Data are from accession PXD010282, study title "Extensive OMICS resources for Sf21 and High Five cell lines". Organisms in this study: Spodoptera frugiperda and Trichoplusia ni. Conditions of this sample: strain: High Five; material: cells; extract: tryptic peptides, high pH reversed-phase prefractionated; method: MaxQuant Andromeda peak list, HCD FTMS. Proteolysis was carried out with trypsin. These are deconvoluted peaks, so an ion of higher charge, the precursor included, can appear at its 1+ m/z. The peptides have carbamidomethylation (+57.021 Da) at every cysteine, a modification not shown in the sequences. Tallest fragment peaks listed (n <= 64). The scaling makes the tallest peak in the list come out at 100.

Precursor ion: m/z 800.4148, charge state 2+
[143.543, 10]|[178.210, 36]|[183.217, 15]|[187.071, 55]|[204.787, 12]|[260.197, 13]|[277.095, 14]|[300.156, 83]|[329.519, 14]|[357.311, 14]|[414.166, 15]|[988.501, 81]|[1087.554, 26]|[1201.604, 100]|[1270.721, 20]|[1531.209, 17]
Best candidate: GEIVNVEQNEIDLK
ID confidence: high, 90%
Calculated mass: 1598.8152 Da | Error: -0.1 ppm | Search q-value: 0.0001 | Order taken from the database: G1-E2, E7-D12, L13-K14
Matched peaks: 260.197 = y2; 988.501 = y8; 1087.554 = y9; 1201.604 = y10; 187.071 = b2; 300.156 = b3